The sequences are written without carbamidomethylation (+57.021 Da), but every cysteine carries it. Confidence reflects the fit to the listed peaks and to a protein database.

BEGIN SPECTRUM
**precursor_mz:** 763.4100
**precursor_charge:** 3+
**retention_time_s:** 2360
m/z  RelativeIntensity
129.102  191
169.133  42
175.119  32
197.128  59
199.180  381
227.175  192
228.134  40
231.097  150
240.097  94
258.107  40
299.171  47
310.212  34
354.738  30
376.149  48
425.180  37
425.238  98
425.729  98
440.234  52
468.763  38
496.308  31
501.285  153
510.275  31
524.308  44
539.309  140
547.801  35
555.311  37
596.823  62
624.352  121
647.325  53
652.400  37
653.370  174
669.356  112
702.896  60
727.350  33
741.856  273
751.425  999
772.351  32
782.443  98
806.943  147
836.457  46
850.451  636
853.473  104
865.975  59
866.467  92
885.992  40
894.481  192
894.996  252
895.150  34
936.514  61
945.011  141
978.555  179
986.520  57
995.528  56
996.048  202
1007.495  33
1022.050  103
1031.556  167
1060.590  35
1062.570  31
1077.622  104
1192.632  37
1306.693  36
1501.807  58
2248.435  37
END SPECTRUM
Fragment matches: 169.133 (internal-PV-CO) | 175.119 (y1) | 197.128 (internal-PV) | 228.134 (b3) | 299.171 (b4) | 310.212 (internal-PVL) | 425.238 (internal-PVLD) | 425.729 (y7 2+) | 440.234 (y3) | 524.308 (internal-PVLDV) | 539.309 (y9 2+) | 596.823 (y10 2+) | 624.352 (y5) | 652.400 (internal-PVLDVK) | 653.370 (y11 2+) | 702.896 (y12 2+) | 751.425 (y13 2+) | 806.943 (y14-NH3 2+) | 850.451 (y7) | 865.975 (y15 2+) | 885.992 (y16-NH3 2+) | 894.481 (y16 2+) | 936.514 (y17-NH3 2+) | 945.011 (y17 2+) | 978.555 (y8) | 986.520 (y18-H2O 2+) | 995.528 (y18 2+) | 1022.050 (y19-H2O 2+) | 1060.590 (y9-NH3) | 1077.622 (y9) | 1192.632 (y10)
Proposed peptides:
1. GGLATTGTQPVLDVKPEAIHQR: 0.90
Theoretical neutral mass: 2287.2284 Da
Mass error: -8.9 ppm
Source protein: Fructose-1,6-bisphosphatase isozyme 2 (FBP2, O00757)
Protein positions: 293-314
Organism: Homo sapiens
Order not shown by the fragments: G1-L3, T8-Q9, P16-E17, A18-I19, H20-Q21

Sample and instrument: This one is from Homo sapiens. For these spectra the fragmentation method was HCD.